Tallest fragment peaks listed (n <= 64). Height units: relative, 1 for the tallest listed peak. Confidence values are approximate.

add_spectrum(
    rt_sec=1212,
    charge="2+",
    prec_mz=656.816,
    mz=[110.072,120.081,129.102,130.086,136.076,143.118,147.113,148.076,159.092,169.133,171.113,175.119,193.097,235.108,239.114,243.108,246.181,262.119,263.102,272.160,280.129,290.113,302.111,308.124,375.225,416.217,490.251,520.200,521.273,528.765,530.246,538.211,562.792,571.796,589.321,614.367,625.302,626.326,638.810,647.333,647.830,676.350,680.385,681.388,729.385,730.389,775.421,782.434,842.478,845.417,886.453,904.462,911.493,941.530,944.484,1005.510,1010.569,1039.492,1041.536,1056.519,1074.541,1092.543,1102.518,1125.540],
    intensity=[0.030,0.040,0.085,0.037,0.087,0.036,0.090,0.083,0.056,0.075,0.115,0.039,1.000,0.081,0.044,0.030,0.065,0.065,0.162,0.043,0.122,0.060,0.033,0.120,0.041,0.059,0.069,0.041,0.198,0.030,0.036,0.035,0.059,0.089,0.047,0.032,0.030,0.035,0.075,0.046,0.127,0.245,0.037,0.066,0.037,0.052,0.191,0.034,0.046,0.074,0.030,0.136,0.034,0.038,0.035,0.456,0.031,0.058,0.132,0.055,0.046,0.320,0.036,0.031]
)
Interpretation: (+57.02)-YSTEVSVDEVK (0.80)
Identified fragments:
ion	m/z
y1-H2O	129.102
y1-NH3	130.086
imm Y	136.076
y1	147.113
a1	193.097
y2	246.181
a2	280.129
b2-H2O	290.113
b2	308.124
y3	375.225
y4	490.251
b4-H2O	520.200
b4	538.211
y5	589.321
y6	676.350
y7	775.421
y8-H2O	886.453
y8	904.462
y9	1005.510
y10-H2O	1074.541
y10	1092.543

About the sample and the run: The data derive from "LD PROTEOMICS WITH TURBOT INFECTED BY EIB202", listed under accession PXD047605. Sampled organism(s): Scophthalmus maximus. Protein cleavage by trypsin. MS/MS on Q Exactive HF, fragmentation by HCD.